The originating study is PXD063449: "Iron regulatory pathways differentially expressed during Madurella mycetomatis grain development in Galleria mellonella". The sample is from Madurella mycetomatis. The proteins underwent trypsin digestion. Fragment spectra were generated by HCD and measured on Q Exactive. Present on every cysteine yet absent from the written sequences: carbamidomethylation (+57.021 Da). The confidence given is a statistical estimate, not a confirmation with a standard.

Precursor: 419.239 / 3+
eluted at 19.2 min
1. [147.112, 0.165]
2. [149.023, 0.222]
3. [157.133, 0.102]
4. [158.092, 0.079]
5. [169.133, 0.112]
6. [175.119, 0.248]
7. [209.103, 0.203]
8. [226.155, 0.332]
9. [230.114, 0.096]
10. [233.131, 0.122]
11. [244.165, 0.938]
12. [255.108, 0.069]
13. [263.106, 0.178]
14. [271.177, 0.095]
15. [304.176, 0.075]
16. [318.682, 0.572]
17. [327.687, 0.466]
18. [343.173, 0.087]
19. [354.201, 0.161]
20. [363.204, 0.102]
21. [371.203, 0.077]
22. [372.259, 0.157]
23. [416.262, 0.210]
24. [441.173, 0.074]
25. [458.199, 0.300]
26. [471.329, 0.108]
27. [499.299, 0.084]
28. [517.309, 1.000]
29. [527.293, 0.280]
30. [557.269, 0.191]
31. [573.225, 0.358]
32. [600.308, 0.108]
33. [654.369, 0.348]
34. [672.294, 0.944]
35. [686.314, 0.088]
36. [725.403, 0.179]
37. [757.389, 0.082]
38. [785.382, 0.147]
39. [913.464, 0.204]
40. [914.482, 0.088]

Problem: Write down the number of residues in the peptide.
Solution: 11 residues.

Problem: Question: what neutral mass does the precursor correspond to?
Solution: Subtract 1.00728 from the m/z and multiply the result by 3: 1254.695 Da.

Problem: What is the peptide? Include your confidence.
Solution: VDRADDIVKPK [99%]

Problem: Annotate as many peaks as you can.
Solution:
  147.112 y1
  226.155 y2-H2O
  244.165 y2
  343.173 internal DRA
  371.203 b3
  372.259 y3
  458.199 internal DRAD
  471.329 y4
  557.269 b5
  672.294 b6
  785.382 b7